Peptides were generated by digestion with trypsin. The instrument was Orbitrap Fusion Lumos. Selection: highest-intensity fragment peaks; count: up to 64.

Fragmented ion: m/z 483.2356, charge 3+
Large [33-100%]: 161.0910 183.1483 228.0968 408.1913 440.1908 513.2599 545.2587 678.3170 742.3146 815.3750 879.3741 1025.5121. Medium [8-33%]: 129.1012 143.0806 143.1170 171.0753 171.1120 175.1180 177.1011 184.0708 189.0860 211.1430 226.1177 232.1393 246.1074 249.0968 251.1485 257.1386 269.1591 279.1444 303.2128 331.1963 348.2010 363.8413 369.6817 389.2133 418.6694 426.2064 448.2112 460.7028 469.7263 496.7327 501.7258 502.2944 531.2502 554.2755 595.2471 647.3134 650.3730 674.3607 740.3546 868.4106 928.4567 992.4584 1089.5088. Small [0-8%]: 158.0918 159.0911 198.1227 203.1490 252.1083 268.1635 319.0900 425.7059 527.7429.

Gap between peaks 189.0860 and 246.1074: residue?
A residue mass of 57.0215, that of glycine (G), matches the observed gap of 57.0214.

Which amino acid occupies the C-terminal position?
R = arginine.

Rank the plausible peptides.
- TSGIPIHFM(ox)SEGR	99%

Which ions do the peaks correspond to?
143.1170 (GI-CO internal), 158.0918 (y1-NH3+), 161.0910 (a2+), 171.0753 (b2-H2O+), 171.1120 (GI internal), 175.1180 (y1+), 183.1483 (IP-CO internal), 189.0860 (b2+), 211.1430 (IP internal), 228.0968 (b3-H2O+), 232.1393 (y2+), 246.1074 (b3+), 251.1485 (IH internal), 268.1635 (GIP internal), 348.2010 (PIH internal), 408.1913 (y7-CH4SO++), 440.1908 (y7++), 448.2112 (y4+), 496.7327 (y8++), 513.2599 (y9-CH4SO++), 531.2502 (y5-CH4SO+), 545.2587 (y9++), 595.2471 (y5+), 678.3170 (y6-CH4SO+), 742.3146 (y6+), 815.3750 (y7-CH4SO+), 879.3741 (y7+), 928.4567 (y8-CH4SO+), 992.4584 (y8+), 1025.5121 (y9-CH4SO+), 1089.5088 (y9+)

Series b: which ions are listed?
b2 and b3.

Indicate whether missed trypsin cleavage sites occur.
The peptide contains none.

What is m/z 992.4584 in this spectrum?
The ion y8+ gives the peak at m/z 992.4584; it corresponds to the last 8 residues (IHFMSEGR), charge 1+.